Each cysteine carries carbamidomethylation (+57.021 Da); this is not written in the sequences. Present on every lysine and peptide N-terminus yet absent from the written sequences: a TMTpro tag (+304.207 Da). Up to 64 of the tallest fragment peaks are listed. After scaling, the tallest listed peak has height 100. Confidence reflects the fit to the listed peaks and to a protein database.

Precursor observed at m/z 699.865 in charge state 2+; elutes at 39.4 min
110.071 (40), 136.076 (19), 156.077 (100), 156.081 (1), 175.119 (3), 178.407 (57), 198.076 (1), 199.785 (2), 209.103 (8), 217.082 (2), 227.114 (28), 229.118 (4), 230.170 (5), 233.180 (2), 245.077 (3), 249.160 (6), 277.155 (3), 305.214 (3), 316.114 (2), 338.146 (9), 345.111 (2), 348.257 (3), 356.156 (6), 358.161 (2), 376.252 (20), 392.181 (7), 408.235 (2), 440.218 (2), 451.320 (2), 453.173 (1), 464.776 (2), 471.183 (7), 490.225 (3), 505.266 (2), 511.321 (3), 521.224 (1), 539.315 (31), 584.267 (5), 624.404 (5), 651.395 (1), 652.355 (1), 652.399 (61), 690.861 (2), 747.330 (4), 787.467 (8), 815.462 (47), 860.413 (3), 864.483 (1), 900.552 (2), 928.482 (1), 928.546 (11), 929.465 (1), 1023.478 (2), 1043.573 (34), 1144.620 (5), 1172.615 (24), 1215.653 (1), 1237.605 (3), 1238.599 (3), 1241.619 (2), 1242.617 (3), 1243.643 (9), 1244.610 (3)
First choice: AYLYLDEAH
Match probability: 0.50
Next best: AYLYIDEAH, probability 0.50
The sequence fits with Ile and with Leu.
Precursor neutral mass: 1397.715 Da
Fragment matches, taking the likeliest candidate: 156.08: y1 | 227.11: y2 | 356.16: y3 | 471.18: y4 | 584.27: y5 | 747.33: y6 | 860.41: y7 | 1023.48: y8 | 376.25: b1 | 539.32: b2 | 652.40: b3 | 815.46: b4 | 928.55: b5 | 1043.57: b6 | 1172.62: b7 | 1243.64: b8 | 209.10: y2-H2O | 338.15: y3-H2O | 453.17: y4-H2O | 348.26: a1 | 511.32: a2 | 624.40: a3 | 787.47: a4 | 900.55: a5 | 1144.62: a7 | 1215.65: a8 | 690.86: prec-H2O^2 | 217.08: internal DE-CO | 229.12: internal LD | 245.08: internal DE | 249.16: internal YL-CO | 277.16: internal YL | 316.11: internal DEA | 358.16: internal LDE | 392.18: internal YLD | 440.22: internal YLY | 505.27: internal LYLD | 521.22: internal YLDE | 110.07: H immonium | 136.08: Y immonium | 305.21: intact tag

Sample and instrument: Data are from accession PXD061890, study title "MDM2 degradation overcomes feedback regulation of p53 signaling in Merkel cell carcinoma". The material is from Homo sapiens. The proteins had been digested by trypsin. Acquired on Orbitrap Fusion Lumos with HCD.